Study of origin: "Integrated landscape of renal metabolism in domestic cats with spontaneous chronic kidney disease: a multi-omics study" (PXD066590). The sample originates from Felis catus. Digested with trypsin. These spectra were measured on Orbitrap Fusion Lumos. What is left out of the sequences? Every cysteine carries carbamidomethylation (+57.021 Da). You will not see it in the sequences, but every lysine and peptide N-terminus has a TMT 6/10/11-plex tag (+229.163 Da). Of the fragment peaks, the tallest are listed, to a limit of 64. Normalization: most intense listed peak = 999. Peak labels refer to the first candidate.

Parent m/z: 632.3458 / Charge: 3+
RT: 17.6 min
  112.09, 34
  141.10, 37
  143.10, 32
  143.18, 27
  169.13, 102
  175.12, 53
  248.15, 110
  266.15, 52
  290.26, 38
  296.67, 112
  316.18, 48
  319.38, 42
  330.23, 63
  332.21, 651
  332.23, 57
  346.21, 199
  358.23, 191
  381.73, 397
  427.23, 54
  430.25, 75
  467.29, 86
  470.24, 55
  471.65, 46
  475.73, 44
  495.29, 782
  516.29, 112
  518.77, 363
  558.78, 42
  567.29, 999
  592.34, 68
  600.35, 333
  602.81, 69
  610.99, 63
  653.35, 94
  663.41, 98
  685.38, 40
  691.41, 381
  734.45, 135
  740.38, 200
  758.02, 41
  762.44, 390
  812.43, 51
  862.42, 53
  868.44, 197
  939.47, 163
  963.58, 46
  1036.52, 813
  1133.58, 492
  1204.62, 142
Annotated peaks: Imm-R-NH3 = 112.09, y1 = 175.12, b2++ = 248.15, int(APP) = 266.15, b3++ = 296.67, a1 = 330.23, b4++ = 346.21, b1 = 358.23, b5++ = 381.73, b6++ = 430.25, a2 = 467.29, y8++ = 470.24, b2 = 495.29, y4 = 516.29, y9++ = 518.77, y10-NH3++ = 558.78, y10++ = 567.29, b3 = 592.34, y11++ = 602.81, y5 = 653.35, a4 = 663.41, b4 = 691.41, a5 = 734.45, y6 = 740.38, b5 = 762.44, y7 = 868.44, y8 = 939.47, y9 = 1036.52, y10 = 1133.58, y11 = 1204.62
Sequence: QHPVAPPAQSHNQVR (99%)
Calculated mass: 1894.0125 Da; Share of listed intensity explained: 79%; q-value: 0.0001; Observed mass: 1894.016 Da; Order taken from the database: N12-V14